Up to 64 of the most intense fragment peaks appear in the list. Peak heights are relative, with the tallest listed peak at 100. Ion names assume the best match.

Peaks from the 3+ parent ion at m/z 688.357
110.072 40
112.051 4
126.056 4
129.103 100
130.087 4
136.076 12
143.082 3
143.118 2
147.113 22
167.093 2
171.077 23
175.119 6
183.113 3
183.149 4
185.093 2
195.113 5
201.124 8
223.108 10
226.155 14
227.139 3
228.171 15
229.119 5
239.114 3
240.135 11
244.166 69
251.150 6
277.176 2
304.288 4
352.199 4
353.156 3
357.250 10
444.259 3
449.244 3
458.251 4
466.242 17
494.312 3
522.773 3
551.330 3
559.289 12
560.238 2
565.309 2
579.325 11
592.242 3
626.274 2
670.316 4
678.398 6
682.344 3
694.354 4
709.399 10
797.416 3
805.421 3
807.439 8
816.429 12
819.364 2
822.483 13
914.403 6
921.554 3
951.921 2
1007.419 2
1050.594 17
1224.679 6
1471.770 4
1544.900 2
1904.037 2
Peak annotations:
110.072 → imm(H)
129.103 → y1-H2O
130.087 → y1-NH3
147.113 → y1
201.124 → int. VE-CO
226.155 → y2-H2O
227.139 → y2-NH3
228.171 → b2
229.119 → int. VE
239.114 → int. TH
244.166 → y2
251.150 → int. HL
352.199 → int. THL
353.156 → int. NTH
357.250 → y3
444.259 → b4-H3PO4
458.251 → b8-H3PO4++
466.242 → int. INTH
494.312 → y4
522.773 → b9-H3PO4++
559.289 → b5-H3PO4
709.399 → y6
816.429 → b7-H3PO4
822.483 → y7
914.403 → b7
921.554 → y8
1050.594 → y9
1471.770 → b13-H3PO4
Candidate: KVS(ph)FDEKVEVINTHLPK, high
Calculated monoisotopic mass: 2062.0500 Da
Intensity explained: 71%
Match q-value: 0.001
Residues the ladder does not order: K1-V2, S3-K7, N12-T13

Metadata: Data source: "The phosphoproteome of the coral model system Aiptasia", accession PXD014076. The sample derives from Exaiptasia diaphana. Sample conditions: material: whole anemones; extract: TiO2 phosphopeptide enrichment after high pH fractionation. Enzymatic digestion was performed using trypsin. The peak lists were processed by MaxQuant, which moves fragments of known charge to their 1+ m/z.